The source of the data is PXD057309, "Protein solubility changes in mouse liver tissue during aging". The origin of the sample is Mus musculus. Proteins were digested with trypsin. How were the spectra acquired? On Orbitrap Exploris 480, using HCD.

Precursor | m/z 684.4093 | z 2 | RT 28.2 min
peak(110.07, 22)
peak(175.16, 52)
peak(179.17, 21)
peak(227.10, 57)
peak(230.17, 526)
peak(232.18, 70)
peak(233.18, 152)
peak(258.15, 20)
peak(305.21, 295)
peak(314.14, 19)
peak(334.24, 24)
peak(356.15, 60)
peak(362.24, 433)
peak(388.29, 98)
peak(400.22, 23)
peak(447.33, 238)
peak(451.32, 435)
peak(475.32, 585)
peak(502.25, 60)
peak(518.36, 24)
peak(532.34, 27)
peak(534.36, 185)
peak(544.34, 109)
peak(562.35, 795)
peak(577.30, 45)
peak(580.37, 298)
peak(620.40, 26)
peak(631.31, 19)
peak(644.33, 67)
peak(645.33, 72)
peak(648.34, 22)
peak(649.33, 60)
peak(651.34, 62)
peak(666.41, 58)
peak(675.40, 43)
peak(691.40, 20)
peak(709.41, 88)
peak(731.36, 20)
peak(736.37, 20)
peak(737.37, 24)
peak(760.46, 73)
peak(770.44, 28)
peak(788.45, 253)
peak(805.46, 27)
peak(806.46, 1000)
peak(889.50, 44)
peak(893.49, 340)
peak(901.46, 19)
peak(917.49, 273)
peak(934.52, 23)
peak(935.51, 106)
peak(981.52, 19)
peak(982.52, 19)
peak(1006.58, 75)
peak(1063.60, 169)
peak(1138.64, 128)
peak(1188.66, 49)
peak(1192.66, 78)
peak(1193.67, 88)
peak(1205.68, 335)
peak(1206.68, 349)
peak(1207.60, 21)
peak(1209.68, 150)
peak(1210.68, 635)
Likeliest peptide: (+304.21)-GLSPEEK(+304.21) 55%; (+304.21)-GSLPEEK(+304.21) 20%
The order of two neighbouring residues is in doubt.
Marked peaks for the leading candidate:
m/z 227.10: internal PE
m/z 305.21: whole tag
m/z 314.14: internal SPE
m/z 334.24: a1
m/z 356.15: internal PEE
m/z 362.24: b1
m/z 447.33: a2
m/z 451.32: y1
m/z 475.32: b2
m/z 534.36: a3
m/z 544.34: b3-H2O
m/z 562.35: b3
m/z 580.37: y2
m/z 675.40: prec-H2O²⁺
m/z 691.40: y3-H2O
m/z 709.41: y3
m/z 760.46: a5
m/z 770.44: b5-H2O
m/z 788.45: b5
m/z 806.46: y4
m/z 889.50: a6
m/z 893.49: y5
m/z 917.49: b6
m/z 1006.58: y6